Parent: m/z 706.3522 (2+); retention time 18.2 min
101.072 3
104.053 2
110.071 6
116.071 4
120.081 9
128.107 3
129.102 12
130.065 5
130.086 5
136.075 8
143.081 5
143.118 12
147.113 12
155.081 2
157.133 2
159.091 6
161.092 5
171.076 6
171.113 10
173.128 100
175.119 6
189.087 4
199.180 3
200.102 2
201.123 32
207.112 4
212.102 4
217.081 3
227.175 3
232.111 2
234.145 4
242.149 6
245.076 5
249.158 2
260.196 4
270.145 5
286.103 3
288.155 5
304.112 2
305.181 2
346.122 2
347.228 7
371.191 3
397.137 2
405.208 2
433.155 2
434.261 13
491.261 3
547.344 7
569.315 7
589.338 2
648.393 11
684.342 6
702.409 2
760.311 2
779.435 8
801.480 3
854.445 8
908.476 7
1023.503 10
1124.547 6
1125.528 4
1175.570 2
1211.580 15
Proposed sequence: SLSTDEMTLSSLK
Certainty: firm, 99%
Mods: none | Theoretical neutral mass: 1410.6912 Da | Bond coverage: 11 of 12 | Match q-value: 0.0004 | Protein's organism: Mus musculus | Measured neutral mass: 1410.690 Da | Order taken from the database: S1-L2
Assigned peaks:
147.11	y1
260.20	y2
347.23	y3
434.26	y4
547.34	y5
648.39	y6
779.44	y7
908.48	y8
1023.50	y9
1124.55	y10
1211.58	y11
201.12	b2
288.16	b3
129.10	y1-18
130.09	y1-17
270.15	b3-18
371.19	b4-18
173.13	a2
161.09	internal ST-28
171.08	internal ST-18
189.09	internal ST
217.08	internal TD
245.08	internal DE
286.10	internal STD-18
304.11	internal STD
346.12	internal TDE
433.16	internal STDE
104.05	immonium M

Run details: This sample is of Mus musculus origin. Conditions of this sample: strain: C57BL/6; material: liver; health: healthy adult male; extract: tryptic and Lys-C peptides. The protease used was trypsin. The peptides were measured on Q Exactive.